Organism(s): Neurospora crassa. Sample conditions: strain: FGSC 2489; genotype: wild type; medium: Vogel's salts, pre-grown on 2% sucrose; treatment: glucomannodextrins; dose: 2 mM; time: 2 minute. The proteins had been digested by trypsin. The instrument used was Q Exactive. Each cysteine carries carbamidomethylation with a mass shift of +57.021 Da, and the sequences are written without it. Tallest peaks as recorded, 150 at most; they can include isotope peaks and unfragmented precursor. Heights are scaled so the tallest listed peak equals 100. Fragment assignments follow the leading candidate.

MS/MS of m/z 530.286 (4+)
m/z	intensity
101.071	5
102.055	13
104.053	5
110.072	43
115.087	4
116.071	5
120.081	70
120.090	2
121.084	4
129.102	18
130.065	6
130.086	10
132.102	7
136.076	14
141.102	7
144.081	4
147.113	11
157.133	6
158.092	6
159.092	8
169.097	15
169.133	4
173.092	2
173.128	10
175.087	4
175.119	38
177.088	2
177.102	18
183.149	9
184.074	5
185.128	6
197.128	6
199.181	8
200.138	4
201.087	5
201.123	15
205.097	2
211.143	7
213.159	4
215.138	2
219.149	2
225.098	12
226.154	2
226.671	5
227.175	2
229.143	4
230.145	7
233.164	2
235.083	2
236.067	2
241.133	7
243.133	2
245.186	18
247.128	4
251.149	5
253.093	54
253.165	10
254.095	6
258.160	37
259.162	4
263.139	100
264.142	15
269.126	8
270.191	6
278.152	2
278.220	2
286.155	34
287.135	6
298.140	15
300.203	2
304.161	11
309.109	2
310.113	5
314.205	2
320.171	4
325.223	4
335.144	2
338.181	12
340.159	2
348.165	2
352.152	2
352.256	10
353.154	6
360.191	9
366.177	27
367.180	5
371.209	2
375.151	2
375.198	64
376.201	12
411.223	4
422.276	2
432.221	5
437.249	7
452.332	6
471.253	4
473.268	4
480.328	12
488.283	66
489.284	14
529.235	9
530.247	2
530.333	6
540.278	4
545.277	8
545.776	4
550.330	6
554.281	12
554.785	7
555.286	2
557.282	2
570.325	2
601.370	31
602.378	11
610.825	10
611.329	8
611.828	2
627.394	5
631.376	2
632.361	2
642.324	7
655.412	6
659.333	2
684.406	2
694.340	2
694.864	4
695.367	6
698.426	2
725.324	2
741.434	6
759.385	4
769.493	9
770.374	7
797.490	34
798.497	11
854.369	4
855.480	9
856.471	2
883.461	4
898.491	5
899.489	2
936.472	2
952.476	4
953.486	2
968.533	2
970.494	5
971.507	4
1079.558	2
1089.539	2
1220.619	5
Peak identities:
y1 +R	175.119
y2 +E	304.161
y3 +A	375.198
y4 +L	488.283
y5 +I	601.370
y8 +PAE	898.491
b2 +DH	253.093
b3 +I	366.177
b5 +YL	642.324
b6 +Q	770.374
b7 +L	883.461
b8 +S	970.494
b9(2+) +H	554.281
b10(2+) +L	610.825
b12(2+) +PA	694.864
b13(2+) +E	759.385
y1-17	158.092
y2-18	286.155
y2-17	287.135
y4-17	471.253
b2-18	235.083
b3-18	348.165
b8-18	952.476
b9-18	1089.539
b9-18(2+)	545.277
a2	225.098
a3	338.181
internal-PA-28	141.102
internal-LA-28	157.133
internal-PA	169.097
internal-AE-28	173.092
internal-LS-28	173.128
internal-LP-28	183.149
internal-LA	185.128
internal-IL-28	199.181
internal-AE	201.087
internal-LS	201.123
internal-LP	211.143
internal-EI-28	215.138
internal-IL	227.175
internal-EI	243.133
internal-HI	251.149
internal-PAE	298.140
internal-LPAE	411.223
immonium Q	101.071
immonium E	102.055
immonium H	110.072
immonium Y	136.076
b2 13C	254.095
b3 13C	367.180
y3 13C	376.201
y4 13C	489.284
b9-18(2+) 13C	545.776
b9(2+) 13C	554.785
b9(2+) 13C2	555.286
y5 13C	602.378
b10(2+) 13C	611.329
b10(2+) 13C2	611.828
b12(2+) 13C	695.367
y8 13C	899.489
b8-18 13C	953.486
Potential peptides:
  DHIYLQLSHLPAEILAER (prob. 90%)
Modifications: none
Molecular formula: C96H152N26O28
Matched intensity: 51%
Cleavages seen: 14 of 17
Measured neutral mass: 2117.115 Da